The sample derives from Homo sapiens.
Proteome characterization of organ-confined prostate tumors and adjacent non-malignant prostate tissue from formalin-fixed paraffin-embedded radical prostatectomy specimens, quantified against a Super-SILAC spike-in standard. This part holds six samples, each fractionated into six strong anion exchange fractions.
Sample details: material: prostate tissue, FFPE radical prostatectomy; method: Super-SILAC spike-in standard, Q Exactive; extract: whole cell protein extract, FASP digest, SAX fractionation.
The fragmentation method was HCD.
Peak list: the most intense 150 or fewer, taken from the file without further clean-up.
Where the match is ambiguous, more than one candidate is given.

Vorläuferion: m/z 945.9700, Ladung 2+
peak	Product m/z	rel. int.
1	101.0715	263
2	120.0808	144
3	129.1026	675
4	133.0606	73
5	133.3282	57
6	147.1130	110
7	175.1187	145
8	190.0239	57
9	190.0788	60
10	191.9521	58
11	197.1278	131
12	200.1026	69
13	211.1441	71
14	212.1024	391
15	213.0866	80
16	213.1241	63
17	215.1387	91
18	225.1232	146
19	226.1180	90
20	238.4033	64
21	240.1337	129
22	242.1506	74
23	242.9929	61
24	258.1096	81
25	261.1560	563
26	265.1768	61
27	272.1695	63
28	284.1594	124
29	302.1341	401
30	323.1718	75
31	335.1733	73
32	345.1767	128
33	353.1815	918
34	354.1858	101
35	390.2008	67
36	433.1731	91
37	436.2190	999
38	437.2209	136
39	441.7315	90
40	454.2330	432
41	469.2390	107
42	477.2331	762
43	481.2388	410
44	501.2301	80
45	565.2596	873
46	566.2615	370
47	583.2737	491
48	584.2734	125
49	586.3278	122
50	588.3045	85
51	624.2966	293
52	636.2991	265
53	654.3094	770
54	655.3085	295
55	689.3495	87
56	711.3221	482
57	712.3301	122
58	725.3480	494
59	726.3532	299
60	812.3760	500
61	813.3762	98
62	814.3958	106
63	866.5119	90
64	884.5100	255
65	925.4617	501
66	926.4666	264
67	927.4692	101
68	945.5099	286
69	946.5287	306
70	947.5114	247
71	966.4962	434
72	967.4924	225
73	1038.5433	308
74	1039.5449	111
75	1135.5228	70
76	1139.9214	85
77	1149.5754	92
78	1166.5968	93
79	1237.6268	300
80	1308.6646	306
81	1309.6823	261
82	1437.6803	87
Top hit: (pyro)-QIQTEAAQLLTSFSEKN, 0.99
Chemical formula: C82H131N21O30
Monoisotopic mass: 1889.9371 Da
Explained intensity: 72%
Backbone bonds with an ion: 15 of 16
Protein match: Regulator of microtubule dynamics protein 1 (RMDN1, Q96DB5)
Residues: 298-314
Fragment matches:
- b4-H2O, 436.2190
- b3, 353.1815
- b5-H2O, 565.2596
- b6, 654.3094
- y4, 477.2331
- y2, 261.1560
- y8, 925.4617
- y7, 812.3760
- b7, 725.3480
- b5, 583.2737
- y6, 711.3221
- b9, 966.4962
- b4, 454.2330
- internal-TEA, 302.1341
- b5-H2O M+1, 566.2615
- y9, 1038.5433
- y12, 1308.6646
- y11, 1237.6268
- b7 M+1, 726.3532
- b6 M+1, 655.3085
- y5, 624.2966
- b6-H2O, 636.2991
- y8 M+1, 926.4666
- imm Q, 101.0715
- b9 M+1, 967.4924
- b2, 225.1232
- imm F, 120.0808
- b4-H2O M+1, 437.2209
- a2, 197.1278
- internal-SEK, 345.1767
- b5 M+1, 584.2734
- y6 M+1, 712.3301
- y9 M+1, 1039.5449
- b3 M+1, 354.1858
- y8 M+2, 927.4692
- y7 M+1, 813.3762
- y10, 1166.5968
- y10-NH3, 1149.5754
- internal-LT, 215.1387
- internal-IQ, 242.1506
- b3-H2O, 335.1733
- y1, 133.0606
- internal-AQ, 200.1026
- y3, 390.2008